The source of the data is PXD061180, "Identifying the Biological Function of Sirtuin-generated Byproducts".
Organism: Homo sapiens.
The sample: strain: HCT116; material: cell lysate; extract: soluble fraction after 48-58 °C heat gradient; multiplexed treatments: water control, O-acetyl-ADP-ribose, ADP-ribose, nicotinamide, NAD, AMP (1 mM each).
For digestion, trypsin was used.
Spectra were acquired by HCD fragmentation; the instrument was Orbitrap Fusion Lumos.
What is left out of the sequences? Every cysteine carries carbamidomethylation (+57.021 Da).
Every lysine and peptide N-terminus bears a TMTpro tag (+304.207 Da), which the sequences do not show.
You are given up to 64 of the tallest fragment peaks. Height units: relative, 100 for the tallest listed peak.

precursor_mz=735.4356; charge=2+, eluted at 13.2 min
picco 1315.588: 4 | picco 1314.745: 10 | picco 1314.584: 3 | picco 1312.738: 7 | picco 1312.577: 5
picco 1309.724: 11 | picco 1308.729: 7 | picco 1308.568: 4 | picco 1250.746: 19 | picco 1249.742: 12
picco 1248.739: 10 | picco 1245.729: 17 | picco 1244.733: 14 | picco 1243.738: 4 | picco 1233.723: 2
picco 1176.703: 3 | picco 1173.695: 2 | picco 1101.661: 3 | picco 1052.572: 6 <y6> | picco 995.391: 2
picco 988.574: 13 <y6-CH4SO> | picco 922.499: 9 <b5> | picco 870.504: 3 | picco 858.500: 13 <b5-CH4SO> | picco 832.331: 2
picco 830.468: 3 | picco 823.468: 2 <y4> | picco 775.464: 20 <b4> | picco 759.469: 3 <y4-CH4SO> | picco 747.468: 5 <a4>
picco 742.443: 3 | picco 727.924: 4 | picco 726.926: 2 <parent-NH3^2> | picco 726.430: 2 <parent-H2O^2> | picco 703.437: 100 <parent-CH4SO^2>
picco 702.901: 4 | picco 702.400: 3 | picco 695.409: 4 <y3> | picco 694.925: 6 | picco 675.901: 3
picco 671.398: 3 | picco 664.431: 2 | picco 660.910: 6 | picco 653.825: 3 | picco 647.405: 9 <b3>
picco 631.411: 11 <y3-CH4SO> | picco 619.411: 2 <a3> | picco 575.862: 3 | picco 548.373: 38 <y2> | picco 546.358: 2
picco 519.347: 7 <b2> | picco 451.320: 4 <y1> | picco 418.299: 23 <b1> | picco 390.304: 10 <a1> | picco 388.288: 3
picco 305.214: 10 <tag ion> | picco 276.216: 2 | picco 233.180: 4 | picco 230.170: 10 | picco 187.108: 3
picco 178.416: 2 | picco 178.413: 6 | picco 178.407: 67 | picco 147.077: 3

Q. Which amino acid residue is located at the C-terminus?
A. It is lysine (K).

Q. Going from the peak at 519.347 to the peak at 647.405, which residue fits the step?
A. Gap: 128.058 | Match: glutamine (Q) | Residue mass: 128.059

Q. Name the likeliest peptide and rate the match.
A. ITQQM(ox)PK - 99%

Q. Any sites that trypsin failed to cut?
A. Count: 0.

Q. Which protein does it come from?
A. Vigilin (HDLBP, Q00341), residues 390 to 396.

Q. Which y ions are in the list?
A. y1, y2, y3, y4 and y6.

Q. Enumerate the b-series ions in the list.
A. b1, b2, b3, b4 and b5.